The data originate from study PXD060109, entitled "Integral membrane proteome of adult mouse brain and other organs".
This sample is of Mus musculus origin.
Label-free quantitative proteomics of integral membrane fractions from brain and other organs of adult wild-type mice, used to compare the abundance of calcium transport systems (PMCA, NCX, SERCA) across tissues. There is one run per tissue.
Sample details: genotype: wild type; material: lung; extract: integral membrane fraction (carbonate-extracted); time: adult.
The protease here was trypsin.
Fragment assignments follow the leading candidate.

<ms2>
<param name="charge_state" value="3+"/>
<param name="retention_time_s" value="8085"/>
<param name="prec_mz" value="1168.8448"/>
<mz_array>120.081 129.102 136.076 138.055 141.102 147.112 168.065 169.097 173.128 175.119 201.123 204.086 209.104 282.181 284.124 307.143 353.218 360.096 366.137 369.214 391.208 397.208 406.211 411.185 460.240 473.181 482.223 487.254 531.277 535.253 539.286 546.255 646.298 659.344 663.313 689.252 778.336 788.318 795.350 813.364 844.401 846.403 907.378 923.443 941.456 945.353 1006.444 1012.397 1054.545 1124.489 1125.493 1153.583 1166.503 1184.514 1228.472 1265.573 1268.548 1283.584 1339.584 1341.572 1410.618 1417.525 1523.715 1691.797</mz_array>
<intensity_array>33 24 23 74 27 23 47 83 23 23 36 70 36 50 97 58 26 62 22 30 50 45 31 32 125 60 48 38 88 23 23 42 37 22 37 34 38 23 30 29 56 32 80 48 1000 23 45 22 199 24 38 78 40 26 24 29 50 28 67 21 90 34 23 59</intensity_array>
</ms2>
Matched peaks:
| m/z | ion |
|---|---|
| 147.112 | y1 |
| 307.143 | y2 |
| 406.211 | y3 |
| 535.253 | y4 |
| 663.313 | y5 |
| 778.336 | y6 |
| 907.378 | y7 |
| 1006.444 | y8 |
| 1268.548 | y10 |
| 1339.584 | y11 |
| 1410.618 | y12 |
| 1523.715 | y13 |
| 1691.797 | y15 |
| 846.403 | y15^2 |
| 209.104 | b2 |
| 360.096 | b3 |
| 473.181 | b4 |
| 689.252 | b6 |
| 788.318 | b7 |
| 1417.525 | b12 |
| 129.102 | y1-H2O |
| 646.298 | y5-NH3 |
| 282.181 | internal LPA |
| 284.124 | internal PAD |
| 353.218 | internal PAIA |
| 397.208 | internal PADL |
| 120.081 | Imm-F |
Likeliest peptide: AHC[+47.9847]LSEVEHDTM[+15.9949]PADLPAIAADFVEDQEVC[+57.0215]K (0.80); else AHC[+47.9847]LSEVEH[+15.9949]DTMPADLPAIAADFVEDQEVC[+57.0215]K (0.05)
Positional isomers that this scan does not fully resolve.
Species: Mus musculus
Precursor neutral mass: 3503.513 Da